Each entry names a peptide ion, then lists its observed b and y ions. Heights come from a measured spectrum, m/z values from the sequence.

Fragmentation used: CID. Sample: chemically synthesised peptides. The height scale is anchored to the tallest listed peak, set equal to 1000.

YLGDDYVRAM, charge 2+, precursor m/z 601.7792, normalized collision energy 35
m/z:221.10, i:20, ann:y(2)
m/z:277.15, i:220, ann:b(2)
m/z:334.18, i:30, ann:b(3)
m/z:377.20, i:210, ann:y(3)
m/z:377.68, i:30, ann:y(6)++
m/z:449.20, i:120, ann:b(4)
m/z:463.71, i:20, ann:y(8)++
m/z:476.26, i:140, ann:y(4)
m/z:491.74, i:30, ann:b(8)++
m/z:520.25, i:70, ann:y(9)++
m/z:527.25, i:120, ann:b(9)++
m/z:564.23, i:80, ann:b(5)
m/z:639.33, i:120, ann:y(5)
m/z:727.29, i:40, ann:b(6)
m/z:754.36, i:140, ann:y(6)
m/z:826.36, i:70, ann:b(7)
m/z:869.38, i:60, ann:y(7)
m/z:926.40, i:1000, ann:y(8)
m/z:982.46, i:60, ann:b(8)
m/z:1039.49, i:30, ann:y(9)
m/z:1053.50, i:20, ann:b(9)

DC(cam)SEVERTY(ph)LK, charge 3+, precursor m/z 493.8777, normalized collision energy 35
m/z:260.20, i:10, ann:y(2)
m/z:276.06, i:140, ann:b(2)
m/z:380.69, i:30, ann:y(5)++
m/z:445.21, i:80, ann:y(6)++
m/z:559.27, i:100, ann:y(8)++
m/z:602.78, i:1000, ann:y(9)++
m/z:682.80, i:20, ann:y(10)++

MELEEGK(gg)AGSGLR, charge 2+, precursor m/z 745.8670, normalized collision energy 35
m/z:261.09, i:210, ann:b(2)
m/z:288.20, i:40, ann:y(2)
m/z:345.22, i:160, ann:y(3)
m/z:374.17, i:130, ann:b(3)
m/z:430.24, i:30, ann:y(8)++
m/z:432.26, i:140, ann:y(4)
m/z:489.28, i:720, ann:y(5)
m/z:494.76, i:90, ann:y(9)++
m/z:503.22, i:180, ann:b(4)
m/z:530.24, i:40, ann:b(9)++
m/z:559.28, i:160, ann:y(10)++
m/z:560.32, i:980, ann:y(6)
m/z:573.76, i:120, ann:b(10)++
m/z:602.27, i:20, ann:b(11)++
m/z:615.83, i:910, ann:y(11)++
m/z:632.26, i:270, ann:b(5)
m/z:658.81, i:150, ann:b(12)++
m/z:680.35, i:180, ann:y(12)++
m/z:689.28, i:1000, ann:b(6)
m/z:802.45, i:220, ann:y(7)
m/z:859.47, i:880, ann:y(8)
m/z:931.42, i:370, ann:b(7)
m/z:988.52, i:720, ann:y(9)
m/z:1002.46, i:330, ann:b(8)
m/z:1059.48, i:80, ann:b(9)
m/z:1117.56, i:380, ann:y(10)
m/z:1146.51, i:100, ann:b(10)
m/z:1230.64, i:160, ann:y(11)
m/z:1316.62, i:200, ann:b(12)
m/z:1359.69, i:10, ann:y(12)

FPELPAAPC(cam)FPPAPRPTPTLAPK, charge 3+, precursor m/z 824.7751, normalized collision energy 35
m/z:374.17, i:40, ann:b(3)
m/z:487.26, i:50, ann:b(4)
m/z:671.90, i:20, ann:y(13)++
m/z:726.38, i:40, ann:b(7)
m/z:727.43, i:10, ann:y(7)
m/z:873.97, i:260, ann:y(16)++
m/z:909.49, i:60, ann:y(17)++
m/z:945.01, i:40, ann:y(18)++
m/z:993.54, i:1000, ann:y(19)++
m/z:1050.08, i:60, ann:y(20)++
m/z:1115.08, i:70, ann:b(21)++
m/z:1342.78, i:10, ann:y(13)